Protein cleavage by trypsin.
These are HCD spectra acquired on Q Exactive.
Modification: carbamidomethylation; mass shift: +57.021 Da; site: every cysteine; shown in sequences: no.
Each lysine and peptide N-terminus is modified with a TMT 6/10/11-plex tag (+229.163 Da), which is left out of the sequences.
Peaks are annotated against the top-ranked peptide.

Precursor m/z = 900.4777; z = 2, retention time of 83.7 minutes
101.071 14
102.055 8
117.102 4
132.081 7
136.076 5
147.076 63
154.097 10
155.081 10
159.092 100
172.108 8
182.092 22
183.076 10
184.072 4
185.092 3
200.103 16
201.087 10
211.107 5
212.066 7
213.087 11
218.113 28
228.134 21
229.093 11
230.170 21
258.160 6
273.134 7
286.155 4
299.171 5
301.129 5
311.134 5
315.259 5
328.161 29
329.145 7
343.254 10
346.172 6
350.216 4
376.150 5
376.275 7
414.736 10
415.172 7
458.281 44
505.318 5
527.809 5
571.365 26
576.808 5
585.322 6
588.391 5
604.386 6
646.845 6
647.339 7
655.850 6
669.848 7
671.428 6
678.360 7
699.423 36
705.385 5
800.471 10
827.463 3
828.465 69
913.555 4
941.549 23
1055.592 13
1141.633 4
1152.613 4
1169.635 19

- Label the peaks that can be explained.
  147.076 (y1+ +Q); 218.113 (y2+ +A); 346.172 (y3+ +Q); 343.254 (b1+ +L); 458.281 (b2+ +D); 571.365 (b3+ +L); 699.423 (b4+ +Q); 828.465 (b5+ +E); 941.549 (b6+ +I); 1055.592 (b7+ +N); 1169.635 (b8+ +N); 200.103 (y2-H2O+); 201.087 (y2-NH3+); 328.161 (y3-H2O+); 329.145 (y3-NH3+); 1152.613 (b8-NH3+); 315.259 (a1+); 671.428 (a4+); 800.471 (a5+); 913.555 (a6+); 1141.633 (a8+); 228.134 (int(IN)); 229.093 (int(NN)); 258.160 (int(WV-CO)); 273.134 (int(NW-CO)); 286.155 (int(WV)); 299.171 (int(VQA)); 301.129 (int(NW)); 415.172 (int(NNW)); 101.071 (imm(Q)); 102.055 (imm(E)); 159.092 (imm(W)); 230.170 (tag ion)

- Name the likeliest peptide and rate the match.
  LDLQEINNWVQAQ
Probability: 99%

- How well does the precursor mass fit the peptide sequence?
  The theoretical value, m/z 900.4781, yields a relative error of -0.4 ppm.

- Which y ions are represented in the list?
  y1, y2 and y3.

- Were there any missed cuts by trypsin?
  Missed cleavages: none.

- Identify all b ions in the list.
  b1, b2, b3, b4, b5, b6, b7 and b8.